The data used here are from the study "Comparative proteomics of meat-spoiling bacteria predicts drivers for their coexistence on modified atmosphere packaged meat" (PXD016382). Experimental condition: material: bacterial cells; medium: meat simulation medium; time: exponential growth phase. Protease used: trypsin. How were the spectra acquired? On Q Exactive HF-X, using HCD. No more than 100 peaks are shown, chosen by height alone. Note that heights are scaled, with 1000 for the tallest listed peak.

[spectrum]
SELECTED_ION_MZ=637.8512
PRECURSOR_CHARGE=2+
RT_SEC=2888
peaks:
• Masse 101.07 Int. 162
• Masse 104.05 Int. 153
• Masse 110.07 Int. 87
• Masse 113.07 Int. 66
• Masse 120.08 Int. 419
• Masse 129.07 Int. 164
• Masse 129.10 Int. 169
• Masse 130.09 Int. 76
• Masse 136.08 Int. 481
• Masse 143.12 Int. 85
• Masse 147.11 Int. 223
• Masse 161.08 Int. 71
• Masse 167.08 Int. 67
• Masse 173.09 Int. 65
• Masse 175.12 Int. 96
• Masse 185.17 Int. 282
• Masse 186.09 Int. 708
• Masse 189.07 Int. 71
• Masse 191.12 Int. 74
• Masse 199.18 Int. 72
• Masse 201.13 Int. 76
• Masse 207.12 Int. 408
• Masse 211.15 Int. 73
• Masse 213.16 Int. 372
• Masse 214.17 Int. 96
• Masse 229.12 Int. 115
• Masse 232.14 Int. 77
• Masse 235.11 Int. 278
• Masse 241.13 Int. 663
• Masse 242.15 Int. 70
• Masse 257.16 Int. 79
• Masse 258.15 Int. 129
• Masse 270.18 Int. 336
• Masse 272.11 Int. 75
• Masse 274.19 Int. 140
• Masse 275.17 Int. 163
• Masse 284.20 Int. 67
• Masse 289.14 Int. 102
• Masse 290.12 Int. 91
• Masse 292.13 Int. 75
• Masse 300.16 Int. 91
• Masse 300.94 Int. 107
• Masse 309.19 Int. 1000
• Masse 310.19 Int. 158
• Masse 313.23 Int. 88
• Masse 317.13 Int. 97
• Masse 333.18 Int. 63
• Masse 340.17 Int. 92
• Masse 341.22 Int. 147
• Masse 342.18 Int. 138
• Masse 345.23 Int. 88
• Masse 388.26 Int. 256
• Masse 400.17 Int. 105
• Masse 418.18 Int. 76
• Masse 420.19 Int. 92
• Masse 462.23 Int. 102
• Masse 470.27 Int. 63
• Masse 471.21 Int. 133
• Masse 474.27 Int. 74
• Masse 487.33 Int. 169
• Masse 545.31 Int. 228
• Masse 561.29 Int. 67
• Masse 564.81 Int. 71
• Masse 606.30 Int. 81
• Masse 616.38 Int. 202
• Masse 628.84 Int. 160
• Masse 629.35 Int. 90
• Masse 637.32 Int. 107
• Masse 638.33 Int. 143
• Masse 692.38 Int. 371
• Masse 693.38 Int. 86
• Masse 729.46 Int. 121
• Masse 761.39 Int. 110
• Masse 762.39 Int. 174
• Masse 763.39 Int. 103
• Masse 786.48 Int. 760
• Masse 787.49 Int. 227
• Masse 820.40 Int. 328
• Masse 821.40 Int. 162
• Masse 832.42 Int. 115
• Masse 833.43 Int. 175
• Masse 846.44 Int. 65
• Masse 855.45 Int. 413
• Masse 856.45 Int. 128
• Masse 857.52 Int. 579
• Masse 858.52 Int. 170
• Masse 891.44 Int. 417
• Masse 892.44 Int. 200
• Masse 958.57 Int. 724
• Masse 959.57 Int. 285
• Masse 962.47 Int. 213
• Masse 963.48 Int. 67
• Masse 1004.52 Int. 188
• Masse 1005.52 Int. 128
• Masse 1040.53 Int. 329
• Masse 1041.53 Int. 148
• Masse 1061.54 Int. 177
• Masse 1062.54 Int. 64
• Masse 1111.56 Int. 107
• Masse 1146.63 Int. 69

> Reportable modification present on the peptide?
No, none.

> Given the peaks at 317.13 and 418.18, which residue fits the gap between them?
The peaks are 101.05 apart, matching threonine (T) with residue mass 101.05.

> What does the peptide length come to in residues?
13 residues in total.

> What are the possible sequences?
GAGMTAGLEVLQK (very high)

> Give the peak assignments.
* 101.07 = a_2
* 104.05 = imm(M)
* 129.07 = b_2
* 129.10 = y_1-H2O
* 130.09 = y_1-NH3
* 147.11 = y_1
* 186.09 = b_3
* 242.15 = internal AGL
* 257.16 = y_2-H2O
* 258.15 = y_2-NH3
* 272.11 = internal GMT-H2O
* 275.17 = y_2
* 289.14 = a_4
* 290.12 = internal GMT
* 300.16 = internal GLE
* 317.13 = b_4
* 341.22 = internal VLQ
* 388.26 = y_3
* 400.17 = b_5-H2O
* 418.18 = b_5
* 470.27 = internal EVLQ
* 471.21 = b_6-H2O
* 487.33 = y_4
* 545.31 = y_10(2+)
* 564.81 = y_11-H2O(2+)
* 616.38 = y_5
* 628.84 = p-H2O(2+)
* 629.35 = p-H2O(2+)+i
* 729.46 = y_6
* 786.48 = y_7
* 787.49 = y_7+i
* 857.52 = y_8
* 858.52 = y_8+i
* 958.57 = y_9
* 959.57 = y_9+i
* 1111.56 = b_12-NH3
* 1146.63 = y_11
Probable co-eluting peptide: YAGQYFAELGR [z=2] - y_1 175.12, y_2 232.14, b_2 235.11, b_3 292.13, y_3 345.23, b_4 420.19, y_4 474.27, y_6 692.38, y_7 855.45, y_9 1040.53